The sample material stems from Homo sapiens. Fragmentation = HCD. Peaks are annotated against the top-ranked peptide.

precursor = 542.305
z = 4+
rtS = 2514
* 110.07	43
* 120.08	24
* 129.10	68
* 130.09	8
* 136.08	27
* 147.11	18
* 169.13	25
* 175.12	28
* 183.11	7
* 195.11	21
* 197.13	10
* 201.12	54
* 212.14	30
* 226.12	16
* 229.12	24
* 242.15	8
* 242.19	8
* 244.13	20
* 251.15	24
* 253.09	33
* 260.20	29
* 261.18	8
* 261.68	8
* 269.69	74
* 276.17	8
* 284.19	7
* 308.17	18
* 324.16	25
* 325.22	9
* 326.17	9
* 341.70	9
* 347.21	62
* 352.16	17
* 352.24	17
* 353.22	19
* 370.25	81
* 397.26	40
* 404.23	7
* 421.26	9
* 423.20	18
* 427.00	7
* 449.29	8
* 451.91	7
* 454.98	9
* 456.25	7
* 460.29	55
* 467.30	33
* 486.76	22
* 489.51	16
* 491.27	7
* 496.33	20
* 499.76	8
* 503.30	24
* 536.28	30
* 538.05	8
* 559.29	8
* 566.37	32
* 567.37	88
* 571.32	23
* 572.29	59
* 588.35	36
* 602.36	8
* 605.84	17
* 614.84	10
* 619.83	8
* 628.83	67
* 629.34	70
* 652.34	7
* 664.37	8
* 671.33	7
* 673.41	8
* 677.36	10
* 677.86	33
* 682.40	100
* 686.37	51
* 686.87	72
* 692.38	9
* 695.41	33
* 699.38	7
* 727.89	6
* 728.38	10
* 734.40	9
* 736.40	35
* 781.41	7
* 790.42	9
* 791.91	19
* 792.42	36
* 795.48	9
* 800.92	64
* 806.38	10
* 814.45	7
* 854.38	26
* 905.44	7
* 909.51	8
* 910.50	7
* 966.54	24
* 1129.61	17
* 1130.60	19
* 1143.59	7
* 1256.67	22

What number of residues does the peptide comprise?
The peptide is 19 residues long.

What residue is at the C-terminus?
Lysine [K].

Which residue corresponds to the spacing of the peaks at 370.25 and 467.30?
Observed difference: 97.05. Matching residue: proline (P). Residue mass: 97.05.

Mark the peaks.
y1	147.11
y2	260.20
y3	397.26
y4	496.33
y5	567.37
y5++	284.19
y6	682.40
y6++	341.70
y7	795.48
y9	966.54
y10	1129.61
y12++	686.87
y13++	736.40
y13+++	491.27
y14++	800.92
b2	242.19
b3	370.25
b4	467.30
b5	566.37
b6	695.41
b8	909.51
b11++	629.34
b12++	686.37
y1-H2O	129.10
y1-NH3	130.09
y13-NH3++	727.89
y14-NH3++	792.42
b3-H2O	352.24
b3-NH3	353.22
b4-H2O	449.29
b12-H2O++	677.36
b12-NH3++	677.86
b13-NH3++	734.40
b14-NH3++	791.91
p-NH3++++	538.05
internal PV-CO	169.13
internal PV	197.13
internal VE-CO	201.12
internal QP	226.12
internal VE	229.12
internal IQ	242.15
internal DK	244.13
internal HL	251.15
internal AVH	308.17
internal PVE	326.17
internal AVHL	421.26
internal DAVH	423.20
Imm-H	110.07
Imm-Y	136.08
y13-NH3++ isotope	728.38
y10 isotope	1130.60

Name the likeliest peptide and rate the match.
KIQPVEVDKYGNIDAVHLK
Conf.: 99%

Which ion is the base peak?
The ion observed at m/z 682.40 is y6. It represents the last 6 residues (DAVHLK), charge 1+.